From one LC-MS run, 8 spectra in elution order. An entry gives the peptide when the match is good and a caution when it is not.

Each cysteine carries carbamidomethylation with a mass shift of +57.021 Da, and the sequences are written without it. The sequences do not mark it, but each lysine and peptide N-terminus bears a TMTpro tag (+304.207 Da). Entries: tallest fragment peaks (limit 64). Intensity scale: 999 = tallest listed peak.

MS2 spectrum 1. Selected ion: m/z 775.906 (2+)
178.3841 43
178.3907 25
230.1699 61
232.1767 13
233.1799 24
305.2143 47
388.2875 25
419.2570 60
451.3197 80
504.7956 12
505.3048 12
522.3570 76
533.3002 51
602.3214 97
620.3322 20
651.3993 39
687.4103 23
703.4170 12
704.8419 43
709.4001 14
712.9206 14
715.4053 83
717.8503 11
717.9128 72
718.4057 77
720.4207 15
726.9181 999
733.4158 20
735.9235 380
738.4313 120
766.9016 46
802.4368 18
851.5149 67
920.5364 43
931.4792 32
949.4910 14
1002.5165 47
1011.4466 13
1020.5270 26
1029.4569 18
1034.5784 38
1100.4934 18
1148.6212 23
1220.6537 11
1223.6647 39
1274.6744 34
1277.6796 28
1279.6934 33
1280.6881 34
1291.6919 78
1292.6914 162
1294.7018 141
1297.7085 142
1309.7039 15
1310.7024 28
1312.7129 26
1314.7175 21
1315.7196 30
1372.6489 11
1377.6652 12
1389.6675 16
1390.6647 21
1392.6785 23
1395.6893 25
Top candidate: NNS[+79.9663]ISEAK
Confidence: 0.98
PTMs: phosphorylation on S3 | Neutral mass: 1549.797 Da
What each peak is:
178.3841 43 none
178.3907 25 none
230.1699 61 none
232.1767 13 none
233.1799 24 none
305.2143 47 whole tag
388.2875 25 none
419.2570 60 b1
451.3197 80 y1
504.7956 12 none
505.3048 12 a2
522.3570 76 y2
533.3002 51 b2
602.3214 97 b3-H3PO4
620.3322 20 none
651.3993 39 y3
687.4103 23 none
703.4170 12 none
704.8419 43 none
709.4001 14 none
712.9206 14 none
715.4053 83 b4-H3PO4
717.8503 11 none
717.9128 72 none
718.4057 77 none
720.4207 15 y4-H2O
726.9181 999 precursor-H3PO4(2+)
733.4158 20 none
735.9235 380 none
738.4313 120 y4
766.9016 46 precursor-H2O(2+)
802.4368 18 b5-H3PO4
851.5149 67 y5
920.5364 43 y6-H3PO4
931.4792 32 b6-H3PO4
949.4910 14 none
1002.5165 47 b7-H3PO4
1011.4466 13 b6-H2O
1020.5270 26 none
1029.4569 18 b6
1034.5784 38 y7-H3PO4
1100.4934 18 b7
1148.6212 23 none
1220.6537 11 none
1223.6647 39 none
1274.6744 34 none
1277.6796 28 none
1279.6934 33 none
1280.6881 34 none
1291.6919 78 none
1292.6914 162 none
1294.7018 141 none
1297.7085 142 none
1309.7039 15 none
1310.7024 28 none
1312.7129 26 none
1314.7175 21 none
1315.7196 30 none
1372.6489 11 none
1377.6652 12 none
1389.6675 16 none
1390.6647 21 none
1392.6785 23 none
1395.6893 25 none

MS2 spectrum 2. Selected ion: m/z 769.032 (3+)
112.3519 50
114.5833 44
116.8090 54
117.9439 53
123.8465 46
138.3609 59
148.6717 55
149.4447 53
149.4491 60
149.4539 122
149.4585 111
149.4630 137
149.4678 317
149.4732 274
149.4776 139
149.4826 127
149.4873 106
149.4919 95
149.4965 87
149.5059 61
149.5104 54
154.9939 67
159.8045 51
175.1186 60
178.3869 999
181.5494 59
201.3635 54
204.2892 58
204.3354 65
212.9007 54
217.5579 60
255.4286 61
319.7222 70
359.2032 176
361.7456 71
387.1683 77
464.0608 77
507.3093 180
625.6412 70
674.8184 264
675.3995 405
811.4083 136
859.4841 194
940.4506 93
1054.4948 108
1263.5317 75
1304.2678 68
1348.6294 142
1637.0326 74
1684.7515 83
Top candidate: TTPAPSPGS[+79.9663]ANESFFAPSR
Confidence: 0.90
PTMs: phosphorylation on S9 | Neutral mass: 2304.074 Da
What each peak is:
112.3519 50 none
114.5833 44 none
116.8090 54 none
117.9439 53 none
123.8465 46 none
138.3609 59 none
148.6717 55 none
149.4447 53 none
149.4491 60 none
149.4539 122 none
149.4585 111 none
149.4630 137 none
149.4678 317 none
149.4732 274 none
149.4776 139 none
149.4826 127 none
149.4873 106 none
149.4919 95 none
149.4965 87 none
149.5059 61 none
149.5104 54 none
154.9939 67 none
159.8045 51 none
175.1186 60 y1
178.3869 999 none
181.5494 59 none
201.3635 54 none
204.2892 58 none
204.3354 65 none
212.9007 54 none
217.5579 60 none
255.4286 61 none
319.7222 70 none
359.2032 176 y3
361.7456 71 none
387.1683 77 none
464.0608 77 none
507.3093 180 b2
625.6412 70 none
674.8184 264 y13-H3PO4(2+)
675.3995 405 b4
811.4083 136 y7
859.4841 194 b6
940.4506 93 y8
1054.4948 108 y9
1263.5317 75 none
1304.2678 68 none
1348.6294 142 none
1637.0326 74 none
1684.7515 83 none

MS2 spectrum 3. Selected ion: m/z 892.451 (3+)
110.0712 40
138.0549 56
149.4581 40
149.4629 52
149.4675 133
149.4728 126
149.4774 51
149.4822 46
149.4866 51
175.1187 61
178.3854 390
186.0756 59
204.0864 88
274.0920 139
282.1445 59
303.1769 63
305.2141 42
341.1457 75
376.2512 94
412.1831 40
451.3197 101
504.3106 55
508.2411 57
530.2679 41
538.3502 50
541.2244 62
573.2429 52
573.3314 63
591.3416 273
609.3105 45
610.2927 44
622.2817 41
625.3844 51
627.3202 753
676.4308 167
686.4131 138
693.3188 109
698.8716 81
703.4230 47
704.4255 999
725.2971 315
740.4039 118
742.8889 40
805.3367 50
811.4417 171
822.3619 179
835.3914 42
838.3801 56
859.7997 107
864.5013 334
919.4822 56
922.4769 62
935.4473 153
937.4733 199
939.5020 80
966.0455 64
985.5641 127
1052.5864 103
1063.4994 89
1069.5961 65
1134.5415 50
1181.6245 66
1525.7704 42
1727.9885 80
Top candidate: AQSLPPSPENAELQAIPGS[+79.9663]QTR
Confidence: 0.60
Competing matches: AQSLPPSPENAELQAIPGSQT[+79.9663]R [0.40]
Neutral mass: 2674.331 Da
What each peak is (top candidate):
110.0712 40 none
138.0549 56 none
149.4581 40 none
149.4629 52 none
149.4675 133 none
149.4728 126 none
149.4774 51 none
149.4822 46 none
149.4866 51 none
175.1187 61 y1
178.3854 390 none
186.0756 59 none
204.0864 88 none
274.0920 139 none
282.1445 59 internal PPS
303.1769 63 none
305.2141 42 whole tag
341.1457 75 internal PEN
376.2512 94 b1
412.1831 40 internal PENA
451.3197 101 none
504.3106 55 b2
508.2411 57 internal PPSPE
530.2679 41 y5-H3PO4
538.3502 50 none
541.2244 62 internal PENAE
573.2429 52 none
573.3314 63 b3-H2O
591.3416 273 b3
609.3105 45 none
610.2927 44 none
622.2817 41 internal PPSPEN
625.3844 51 none
627.3202 753 y6-H3PO4
676.4308 167 a4
686.4131 138 b4-H2O
693.3188 109 none
698.8716 81 none
703.4230 47 none
704.4255 999 b4
725.2971 315 y6
740.4039 118 y7-H3PO4
742.8889 40 none
805.3367 50 none
811.4417 171 y8-H3PO4
822.3619 179 none
835.3914 42 none
838.3801 56 y7
859.7997 107 none
864.5013 334 none
919.4822 56 none
922.4769 62 none
935.4473 153 none
937.4733 199 y18-H3PO4(2+)
939.5020 80 y9-H3PO4
966.0455 64 none
985.5641 127 b7
1052.5864 103 y10-H3PO4
1063.4994 89 none
1069.5961 65 none
1134.5415 50 none
1181.6245 66 y11-H3PO4
1525.7704 42 b12
1727.9885 80 none

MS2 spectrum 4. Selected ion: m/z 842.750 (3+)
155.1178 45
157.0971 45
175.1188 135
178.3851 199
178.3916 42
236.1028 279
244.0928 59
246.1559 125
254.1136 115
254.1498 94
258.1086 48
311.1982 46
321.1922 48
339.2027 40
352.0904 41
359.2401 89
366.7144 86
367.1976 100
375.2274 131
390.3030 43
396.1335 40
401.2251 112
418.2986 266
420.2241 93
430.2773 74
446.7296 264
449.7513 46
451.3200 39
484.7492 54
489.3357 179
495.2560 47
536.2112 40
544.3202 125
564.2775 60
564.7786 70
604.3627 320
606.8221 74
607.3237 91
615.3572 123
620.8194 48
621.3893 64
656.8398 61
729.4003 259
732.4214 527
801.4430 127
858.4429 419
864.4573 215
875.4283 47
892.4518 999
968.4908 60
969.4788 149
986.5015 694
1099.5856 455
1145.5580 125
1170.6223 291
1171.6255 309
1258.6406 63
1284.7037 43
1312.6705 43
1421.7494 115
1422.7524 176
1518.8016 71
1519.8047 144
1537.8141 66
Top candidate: IADQCPSS[+79.9663]LAIQENANALAR
Confidence: 0.60
Competing matches: IADQCPS[+79.9663]SLAIQENANALAR [0.40]
Neutral mass: 2525.228 Da
What each peak is (top candidate):
155.1178 45 none
157.0971 45 none
175.1188 135 y1
178.3851 199 none
178.3916 42 none
236.1028 279 none
244.0928 59 internal DQ
246.1559 125 y2
254.1136 115 none
254.1498 94 none
258.1086 48 internal QE
311.1982 46 none
321.1922 48 none
339.2027 40 none
352.0904 41 internal PSS[+79.9663]
359.2401 89 y3
366.7144 86 none
367.1976 100 none
375.2274 131 none
390.3030 43 a1
396.1335 40 none
401.2251 112 none
418.2986 266 b1
420.2241 93 none
430.2773 74 y4
446.7296 264 none
449.7513 46 none
451.3200 39 none
484.7492 54 y9-H2O(2+)
489.3357 179 b2
495.2560 47 none
536.2112 40 internal PSS[+79.9663]LA
544.3202 125 y5
564.2775 60 none
564.7786 70 none
604.3627 320 b3
606.8221 74 none
607.3237 91 none
615.3572 123 y6
620.8194 48 none
621.3893 64 none
656.8398 61 none
729.4003 259 y7
732.4214 527 b4
801.4430 127 none
858.4429 419 y8
864.4573 215 a5
875.4283 47 b5-NH3
892.4518 999 b5
968.4908 60 y9-H2O
969.4788 149 y9-NH3
986.5015 694 y9
1099.5856 455 y10
1145.5580 125 b8-H3PO4
1170.6223 291 y11
1171.6255 309 y11 13C
1258.6406 63 b9-H3PO4
1284.7037 43 none
1312.6705 43 none
1421.7494 115 none
1422.7524 176 none
1518.8016 71 none
1519.8047 144 none
1537.8141 66 none

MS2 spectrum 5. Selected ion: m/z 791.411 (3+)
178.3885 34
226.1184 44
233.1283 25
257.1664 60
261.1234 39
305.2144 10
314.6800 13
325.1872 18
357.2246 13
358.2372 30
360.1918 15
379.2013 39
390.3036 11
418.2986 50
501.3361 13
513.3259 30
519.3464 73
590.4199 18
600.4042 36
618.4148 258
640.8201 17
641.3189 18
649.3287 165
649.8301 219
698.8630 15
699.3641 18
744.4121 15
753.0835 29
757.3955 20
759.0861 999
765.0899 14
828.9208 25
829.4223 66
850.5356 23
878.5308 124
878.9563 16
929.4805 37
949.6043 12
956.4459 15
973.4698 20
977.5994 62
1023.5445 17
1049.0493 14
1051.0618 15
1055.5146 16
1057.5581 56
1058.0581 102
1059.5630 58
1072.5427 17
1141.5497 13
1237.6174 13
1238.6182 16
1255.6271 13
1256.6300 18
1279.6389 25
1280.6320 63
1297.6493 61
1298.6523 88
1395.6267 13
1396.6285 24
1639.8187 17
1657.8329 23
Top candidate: LTVPYVPQVTDEDRLS[+79.9663]R
Confidence: 0.99
PTMs: phosphorylation on S16 | Neutral mass: 2371.211 Da
What each peak is:
178.3885 34 none
226.1184 44 none
233.1283 25 none
257.1664 60 y4-H3PO4(2+)
261.1234 39 none
305.2144 10 whole tag
314.6800 13 y5-H3PO4(2+)
325.1872 18 internal VPQ
357.2246 13 y3-H3PO4
358.2372 30 none
360.1918 15 internal VPY
379.2013 39 y6-H3PO4(2+)
390.3036 11 a1
418.2986 50 b1
501.3361 13 b2-H2O
513.3259 30 y4-H3PO4
519.3464 73 b2
590.4199 18 a3
600.4042 36 b3-H2O
618.4148 258 b3
640.8201 17 none
641.3189 18 none
649.3287 165 y11-H3PO4(2+)
649.8301 219 y11-H3PO4(2+) 13C
698.8630 15 y12-H3PO4(2+)
699.3641 18 y12-H3PO4(2+) 13C
744.4121 15 none
753.0835 29 none
757.3955 20 y6-H3PO4
759.0861 999 none
765.0899 14 none
828.9208 25 y14-H3PO4(2+)
829.4223 66 none
850.5356 23 a5
878.5308 124 b5
878.9563 16 none
929.4805 37 none
949.6043 12 a6
956.4459 15 none
973.4698 20 y8-H3PO4
977.5994 62 b6
1023.5445 17 none
1049.0493 14 none
1051.0618 15 none
1055.5146 16 none
1057.5581 56 none
1058.0581 102 none
1059.5630 58 none
1072.5427 17 y9-H3PO4
1141.5497 13 none
1237.6174 13 none
1238.6182 16 none
1255.6271 13 none
1256.6300 18 none
1279.6389 25 none
1280.6320 63 none
1297.6493 61 y11-H3PO4
1298.6523 88 y11-H3PO4 13C
1395.6267 13 y11
1396.6285 24 none
1639.8187 17 none
1657.8329 23 none

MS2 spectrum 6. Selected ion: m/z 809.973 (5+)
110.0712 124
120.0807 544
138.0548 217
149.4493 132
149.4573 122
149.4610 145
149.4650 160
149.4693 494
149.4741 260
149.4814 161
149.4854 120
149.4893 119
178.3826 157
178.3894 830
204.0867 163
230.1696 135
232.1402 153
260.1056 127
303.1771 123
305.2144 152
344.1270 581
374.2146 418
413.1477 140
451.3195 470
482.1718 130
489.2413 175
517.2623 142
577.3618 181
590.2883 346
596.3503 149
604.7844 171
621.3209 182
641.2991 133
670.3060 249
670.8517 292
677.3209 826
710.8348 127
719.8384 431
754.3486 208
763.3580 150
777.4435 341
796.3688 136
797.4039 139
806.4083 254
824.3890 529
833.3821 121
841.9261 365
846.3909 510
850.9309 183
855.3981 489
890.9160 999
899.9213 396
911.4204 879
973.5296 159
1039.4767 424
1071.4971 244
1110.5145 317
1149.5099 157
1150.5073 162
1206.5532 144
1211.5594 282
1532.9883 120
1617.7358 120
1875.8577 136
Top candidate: STS[+79.9663]TPNVHMVSTTAPMDSSLMQFTAQSFSTDAAGR
Confidence: 0.35
Competing matches: STST[+79.9663]PNVHMVSTTAPMDSSLMQFTAQSFSTDAAGR [0.25]; S[+79.9663]TSTPNVHMVSTTAPMDSSLMQFTAQSFSTDAAGR [0.20]; ST[+79.9663]STPNVHMVSTTAPMDSSLMQFTAQSFSTDAAGR [0.15]
Neutral mass: 4044.829 Da
What each peak is (top candidate):
110.0712 124 imm H
120.0807 544 imm F
138.0548 217 none
149.4493 132 none
149.4573 122 none
149.4610 145 none
149.4650 160 none
149.4693 494 none
149.4741 260 none
149.4814 161 none
149.4854 120 none
149.4893 119 none
178.3826 157 none
178.3894 830 none
204.0867 163 none
230.1696 135 none
232.1402 153 y2
260.1056 127 internal MQ
303.1771 123 y3
305.2144 152 whole tag
344.1270 581 internal PMD
374.2146 418 y4
413.1477 140 none
451.3195 470 none
482.1718 130 none
489.2413 175 y5
517.2623 142 none
577.3618 181 none
590.2883 346 y6
596.3503 149 none
604.7844 171 b8(2+)
621.3209 182 b9-H3PO4(2+)
641.2991 133 none
670.3060 249 b9(2+)
670.8517 292 b10-H3PO4(2+)
677.3209 826 y7
710.8348 127 b10-H2O(2+)
719.8384 431 b10(2+)
754.3486 208 b11-H2O(2+)
763.3580 150 b11(2+)
777.4435 341 none
796.3688 136 none
797.4039 139 none
806.4083 254 none
824.3890 529 y8
833.3821 121 none
841.9261 365 none
846.3909 510 none
850.9309 183 b14-H3PO4(2+)
855.3981 489 b13-H2O(2+)
890.9160 999 b14-H2O(2+)
899.9213 396 b14(2+)
911.4204 879 y9
973.5296 159 b7-H3PO4
1039.4767 424 y10
1071.4971 244 b7
1110.5145 317 y11
1149.5099 157 b19-H2O(2+)
1150.5073 162 none
1206.5532 144 none
1211.5594 282 y12
1532.9883 120 none
1617.7358 120 y15
1875.8577 136 none

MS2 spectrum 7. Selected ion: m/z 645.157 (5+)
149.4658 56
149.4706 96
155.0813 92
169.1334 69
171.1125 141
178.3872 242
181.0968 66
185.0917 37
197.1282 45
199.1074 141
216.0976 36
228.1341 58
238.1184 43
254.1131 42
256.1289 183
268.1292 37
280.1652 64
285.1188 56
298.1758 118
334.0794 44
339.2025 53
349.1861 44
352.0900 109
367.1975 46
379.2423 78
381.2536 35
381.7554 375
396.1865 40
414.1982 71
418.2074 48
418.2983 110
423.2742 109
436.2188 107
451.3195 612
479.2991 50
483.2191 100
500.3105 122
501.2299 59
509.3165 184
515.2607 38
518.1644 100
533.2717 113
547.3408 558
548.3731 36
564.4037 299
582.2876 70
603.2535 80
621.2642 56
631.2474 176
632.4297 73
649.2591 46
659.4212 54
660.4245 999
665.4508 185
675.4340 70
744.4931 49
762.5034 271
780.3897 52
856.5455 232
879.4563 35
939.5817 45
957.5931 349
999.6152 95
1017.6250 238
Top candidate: IEIPVTPTSQSVPSS[+79.9663]PSIPGTPTLK
Confidence: 0.40
Competing matches: IEIPVTPTSQS[+79.9663]VPSSPSIPGTPTLK [0.10]; IEIPVTPTS[+79.9663]QSVPSSPSIPGTPTLK [0.10]; IEIPVTPTSQSVPS[+79.9663]SPSIPGTPTLK [0.10]; other [0.30]
Neutral mass: 3220.749 Da
What each peak is (top candidate):
149.4658 56 none
149.4706 96 none
155.0813 92 internal PG
169.1334 69 internal PV-CO
171.1125 141 internal TP-CO
178.3872 242 none
181.0968 66 internal TP-H2O
185.0917 37 internal PS
197.1282 45 internal PV
199.1074 141 internal TP
216.0976 36 internal SQ
228.1341 58 none
238.1184 43 internal PGT-H2O
254.1131 42 none
256.1289 183 internal PGT
268.1292 37 none
280.1652 64 internal PVT-H2O
285.1188 56 none
298.1758 118 internal PVT
334.0794 44 internal PSS[+79.9663]-H2O
339.2025 53 none
349.1861 44 none
352.0900 109 internal PSS[+79.9663]
367.1975 46 none
379.2423 78 none
381.2536 35 none
381.7554 375 y4(2+)
396.1865 40 none
414.1982 71 internal PTSQ
418.2074 48 none
418.2983 110 b1
423.2742 109 y5-H2O(2+)
436.2188 107 none
451.3195 612 y1
479.2991 50 none
483.2191 100 none
500.3105 122 y7-H2O(2+)
501.2299 59 internal PTSQS
509.3165 184 y7(2+)
515.2607 38 none
518.1644 100 none
533.2717 113 none
547.3408 558 b2
548.3731 36 none
564.4037 299 y2
582.2876 70 none
603.2535 80 none
621.2642 56 none
631.2474 176 none
632.4297 73 a3
649.2591 46 internal PSS[+79.9663]PSI
659.4212 54 none
660.4245 999 b3
665.4508 185 y3
675.4340 70 none
744.4931 49 y4-H2O
762.5034 271 y4
780.3897 52 none
856.5455 232 b5
879.4563 35 none
939.5817 45 b6-H2O
957.5931 349 b6
999.6152 95 y7-H2O
1017.6250 238 y7

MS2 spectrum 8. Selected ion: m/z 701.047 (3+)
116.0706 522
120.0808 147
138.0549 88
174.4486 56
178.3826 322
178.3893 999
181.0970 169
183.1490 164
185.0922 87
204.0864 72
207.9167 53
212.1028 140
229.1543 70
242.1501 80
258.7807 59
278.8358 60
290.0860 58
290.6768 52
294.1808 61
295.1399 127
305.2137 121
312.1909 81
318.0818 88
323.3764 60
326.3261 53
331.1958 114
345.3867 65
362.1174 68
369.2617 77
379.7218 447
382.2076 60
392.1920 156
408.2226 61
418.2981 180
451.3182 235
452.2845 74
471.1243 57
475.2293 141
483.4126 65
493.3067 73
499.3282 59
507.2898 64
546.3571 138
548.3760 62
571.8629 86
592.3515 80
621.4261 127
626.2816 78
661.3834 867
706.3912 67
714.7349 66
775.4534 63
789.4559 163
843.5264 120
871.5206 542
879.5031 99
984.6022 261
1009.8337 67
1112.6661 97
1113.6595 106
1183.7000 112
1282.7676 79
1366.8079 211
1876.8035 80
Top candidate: IQDPLLQAVT[+79.9663]PNPTLP
Confidence: 0.60
Competing matches: IQDPLLQAVTPNPT[+79.9663]LP [0.40]
Neutral mass: 2100.119 Da
What each peak is (top candidate):
116.0706 522 y1
120.0808 147 none
138.0549 88 none
174.4486 56 none
178.3826 322 none
178.3893 999 none
181.0970 169 none
183.1490 164 none
185.0922 87 none
204.0864 72 none
207.9167 53 none
212.1028 140 none
229.1543 70 y2
242.1501 80 none
258.7807 59 none
278.8358 60 none
290.0860 58 none
290.6768 52 none
294.1808 61 none
295.1399 127 none
305.2137 121 whole tag
312.1909 81 y3-H2O
318.0818 88 none
323.3764 60 none
326.3261 53 none
331.1958 114 none
345.3867 65 none
362.1174 68 none
369.2617 77 none
379.7218 447 none
382.2076 60 none
392.1920 156 none
408.2226 61 none
418.2981 180 b1
451.3182 235 none
452.2845 74 internal PLLQ
471.1243 57 none
475.2293 141 none
483.4126 65 none
493.3067 73 none
499.3282 59 none
507.2898 64 none
546.3571 138 b2
548.3760 62 none
571.8629 86 none
592.3515 80 none
621.4261 127 none
626.2816 78 none
661.3834 867 b3
706.3912 67 none
714.7349 66 none
775.4534 63 none
789.4559 163 none
843.5264 120 a5
871.5206 542 b5
879.5031 99 none
984.6022 261 b6
1009.8337 67 none
1112.6661 97 b7
1113.6595 106 b7 13C
1183.7000 112 b8
1282.7676 79 b9
1366.8079 211 none
1876.8035 80 none

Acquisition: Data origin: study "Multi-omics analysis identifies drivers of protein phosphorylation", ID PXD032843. This sample is of Mus musculus origin. The study asks which genetic factors drive protein phosphorylation across genetically diverse mice. Heart, kidney and liver from one male and one female mouse of each of 58 Collaborative Cross strains were profiled for proteins, phosphopeptides and transcripts. Phosphorylation QTL were mapped and mediation analysis identified kinases and other regulators. Each run is a TMT multiplex of many mice. Recorded for this sample: strain: Collaborative Cross strains (mixed in multiplex); material: kidney; treatment: fasted 6 hours; extract: Fe-NTA phosphopeptide enrichment; multiplexed samples: male and female mice of 58 Collaborative Cross strains plus pooled reference. Protein digestion was performed with trypsin. Fragment ions were generated by HCD.